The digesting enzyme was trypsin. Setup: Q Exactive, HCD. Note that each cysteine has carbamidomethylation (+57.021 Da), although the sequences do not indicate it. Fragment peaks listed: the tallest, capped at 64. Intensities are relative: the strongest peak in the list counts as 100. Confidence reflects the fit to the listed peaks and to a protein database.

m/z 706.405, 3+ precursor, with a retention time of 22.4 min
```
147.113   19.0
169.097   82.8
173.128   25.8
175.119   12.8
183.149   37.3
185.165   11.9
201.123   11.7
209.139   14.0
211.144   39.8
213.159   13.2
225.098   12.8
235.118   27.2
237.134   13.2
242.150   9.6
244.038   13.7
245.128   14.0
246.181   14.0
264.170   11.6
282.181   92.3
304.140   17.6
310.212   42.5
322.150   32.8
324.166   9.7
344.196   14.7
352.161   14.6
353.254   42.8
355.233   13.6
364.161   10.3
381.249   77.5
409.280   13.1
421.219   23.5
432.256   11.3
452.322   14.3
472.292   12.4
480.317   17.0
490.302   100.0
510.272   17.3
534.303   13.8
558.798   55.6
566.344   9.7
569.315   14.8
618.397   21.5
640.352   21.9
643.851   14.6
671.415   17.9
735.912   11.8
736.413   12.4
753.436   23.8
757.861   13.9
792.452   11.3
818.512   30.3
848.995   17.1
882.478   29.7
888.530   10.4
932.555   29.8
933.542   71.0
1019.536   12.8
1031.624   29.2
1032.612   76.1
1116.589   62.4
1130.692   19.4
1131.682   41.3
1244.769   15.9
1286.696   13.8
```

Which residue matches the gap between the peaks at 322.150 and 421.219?
The residue mass of valine (V) is 99.068, which matches the gap of 99.069.

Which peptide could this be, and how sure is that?
PSHVLLAIGLPHEIAHGSLR (0.99)

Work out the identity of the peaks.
[(381.25, "int(IGLP)"), (1116.59, "y10"), (558.80, "y10++"), (322.15, "b3"), (882.48, "y8"), (753.44, "y7"), (421.22, "b4"), (640.35, "y6"), (304.14, "b3-H2O"), (510.27, "y9++"), (849.00, "y16++"), (569.32, "y5"), (643.85, "y12++"), (1286.70, "y12"), (534.30, "b5"), (355.23, "int(LAIG)"), (175.12, "y1"), (1019.54, "y9"), (736.41, "y7-NH3"), (735.91, "y14++"), (792.45, "y15++"), (432.26, "y4"), (888.53, "b9"), (364.16, "int(PHE)"), (324.17, "int(SHV)"), (242.15, "int(AIG)")]

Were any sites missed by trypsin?
Count: 0.